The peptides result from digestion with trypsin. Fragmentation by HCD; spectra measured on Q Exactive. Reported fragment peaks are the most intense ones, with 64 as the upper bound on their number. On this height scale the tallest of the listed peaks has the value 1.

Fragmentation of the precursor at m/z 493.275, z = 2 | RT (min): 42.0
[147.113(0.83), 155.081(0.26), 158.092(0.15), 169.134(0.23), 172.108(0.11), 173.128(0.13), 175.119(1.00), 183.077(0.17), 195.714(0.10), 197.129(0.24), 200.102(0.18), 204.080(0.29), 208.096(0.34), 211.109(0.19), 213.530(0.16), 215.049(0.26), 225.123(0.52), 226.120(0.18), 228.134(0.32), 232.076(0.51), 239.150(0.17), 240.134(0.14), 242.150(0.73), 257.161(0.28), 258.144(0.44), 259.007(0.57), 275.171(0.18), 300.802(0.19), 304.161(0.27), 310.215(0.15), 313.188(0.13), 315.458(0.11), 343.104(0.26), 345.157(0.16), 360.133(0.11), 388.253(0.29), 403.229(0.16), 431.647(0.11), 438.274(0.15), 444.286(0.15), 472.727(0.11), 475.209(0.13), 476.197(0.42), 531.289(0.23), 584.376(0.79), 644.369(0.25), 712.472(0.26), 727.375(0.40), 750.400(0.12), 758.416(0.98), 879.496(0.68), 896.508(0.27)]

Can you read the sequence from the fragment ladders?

For precursor m/z 493.275 and charge 2+: neutral mass 984.535 Da.

Reading from the C-terminal end, the y series starts at water plus a proton (19.018):
y1 175.119: +156.101 = R
y2 304.161: +129.042 = E
y3 403.229: +99.068 = V
y4 531.289: +128.060 = Q
y5 644.369: +113.080 = L/I
y6 758.416: +114.047 = N
Difference between MH+ and the last y ion: 227.13 = possibly A + R, or L/I + N, or Q + V (order not shown)

Together the steps give <gap 227.13>NLQVER, with each open stretch written as its mass. Mass does not tell L from I, so L stands for either.

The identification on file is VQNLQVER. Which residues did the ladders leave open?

Gap 227.13 -> VQ (227.127)
Total: 984.535 Da calculated, 984.535 Da from the precursor.

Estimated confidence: 0.99
Fragment annotation:
175.12  y1
304.16  y2
403.23  y3
531.29  y4
644.37  y5
758.42  y6
228.13  b2
158.09  y1-NH3
211.11  b2-NH3